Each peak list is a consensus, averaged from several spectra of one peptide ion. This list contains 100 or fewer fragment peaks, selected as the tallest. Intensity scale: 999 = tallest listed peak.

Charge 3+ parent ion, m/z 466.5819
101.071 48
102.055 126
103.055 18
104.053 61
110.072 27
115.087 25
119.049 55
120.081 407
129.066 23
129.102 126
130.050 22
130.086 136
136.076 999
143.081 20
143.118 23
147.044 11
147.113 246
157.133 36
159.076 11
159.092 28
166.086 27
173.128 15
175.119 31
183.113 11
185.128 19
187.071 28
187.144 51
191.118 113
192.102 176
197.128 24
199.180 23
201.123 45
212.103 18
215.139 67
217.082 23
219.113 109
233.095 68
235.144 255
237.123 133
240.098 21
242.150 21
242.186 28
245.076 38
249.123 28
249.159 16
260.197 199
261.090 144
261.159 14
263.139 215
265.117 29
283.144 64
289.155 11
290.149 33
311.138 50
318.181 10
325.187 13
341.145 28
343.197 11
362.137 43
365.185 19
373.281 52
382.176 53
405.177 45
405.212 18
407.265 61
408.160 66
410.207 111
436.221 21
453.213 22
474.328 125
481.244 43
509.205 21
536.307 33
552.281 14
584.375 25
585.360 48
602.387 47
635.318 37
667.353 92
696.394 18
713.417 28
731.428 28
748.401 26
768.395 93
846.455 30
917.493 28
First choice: VYFAADEQTLLK
Probability correct: 99%
Formula: C65H100N14O20 | Cleavages seen: 10 of 11 | Taxon: Escherichia coli | Order not fixed by the main ion series: V1-Y2
Fragment annotation: 136.076 (Y immonium), 120.081 (F immonium), 235.144 (a2), 147.113 (y1), 263.139 (b2), 260.197 (y2), 130.086 (y1-NH3), 102.055 (E immonium), 129.102 (y1-H2O), 474.328 (y4), 191.118 (internal FA-CO), 410.207 (b3), 219.113 (internal FA), 215.139 (internal TL), 283.144 (internal YF-CO), 382.176 (internal YFA), 373.281 (y3), 187.144 (y3^2+), 311.138 (internal YF), 101.071 (Q immonium), 585.360 (y5-NH3), 602.387 (y5), 405.177 (internal FAAD), 481.244 (b4), 245.076 (internal DE), 290.149 (internal FAA), 846.455 (y7), 187.071 (internal AD), 242.186 (y2-H2O), 713.417 (y6-H2O), 917.493 (y8), 731.428 (y6), 584.375 (y5-H2O), 115.087 (internal AA-CO), 197.128 (internal TL-H2O), 217.082 (internal DE-CO), 453.213 (internal YFAA), 143.081 (internal AA), 552.281 (b5), 325.187 (internal QTL-H2O), 343.197 (internal QTL), 159.076 (internal AD-CO)

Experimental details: The sample originates from Escherichia coli. MS2 fragmentation method: HCD.